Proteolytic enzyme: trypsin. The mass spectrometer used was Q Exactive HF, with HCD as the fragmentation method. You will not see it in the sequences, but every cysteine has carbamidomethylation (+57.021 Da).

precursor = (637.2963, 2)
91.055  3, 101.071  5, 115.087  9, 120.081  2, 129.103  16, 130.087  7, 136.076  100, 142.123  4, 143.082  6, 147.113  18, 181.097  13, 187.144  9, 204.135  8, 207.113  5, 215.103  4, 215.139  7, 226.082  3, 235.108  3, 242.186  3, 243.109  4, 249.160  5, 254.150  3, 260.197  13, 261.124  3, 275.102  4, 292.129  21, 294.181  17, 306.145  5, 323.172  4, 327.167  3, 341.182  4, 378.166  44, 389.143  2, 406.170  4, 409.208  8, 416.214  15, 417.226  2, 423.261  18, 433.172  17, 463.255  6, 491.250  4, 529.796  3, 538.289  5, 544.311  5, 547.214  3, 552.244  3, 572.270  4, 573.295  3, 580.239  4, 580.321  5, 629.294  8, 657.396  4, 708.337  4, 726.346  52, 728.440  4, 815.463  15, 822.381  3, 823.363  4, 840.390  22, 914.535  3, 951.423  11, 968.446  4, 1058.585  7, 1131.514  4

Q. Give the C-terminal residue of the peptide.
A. Lysine, K.

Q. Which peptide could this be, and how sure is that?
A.
1. AAYQNPGYDFK (0.99)

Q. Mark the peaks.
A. Imm-Q 101.071, a2 115.087, Imm-F 120.081, y1-H2O 129.103, y1-NH3 130.087, Imm-Y 136.076, b2 143.082, y1 147.113, internal AY-CO 207.113, internal AY 235.108, internal QN 243.109, internal YQ 292.129, y2 294.181, b3 306.145, internal YQN 406.170, y3 409.208, internal PGYD 433.172, y4 572.270, internal PGYDF 580.239, y5 629.294, y6-H2O 708.337, y6 726.346, y7-H2O 822.381, y7-NH3 823.363, y7 840.390, y8-NH3 951.423, y8 968.446, y9 1131.514

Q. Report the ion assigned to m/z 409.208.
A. m/z: 409.208 | Ion: y3 | Description: the last 3 residues (DFK), charge 1+

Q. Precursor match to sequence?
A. From the calculated m/z, 637.2960, an error of +0.4 ppm follows.

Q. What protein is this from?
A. RagB/SusD domain protein (PBR_2273, D8DYL5), residues 651 to 661.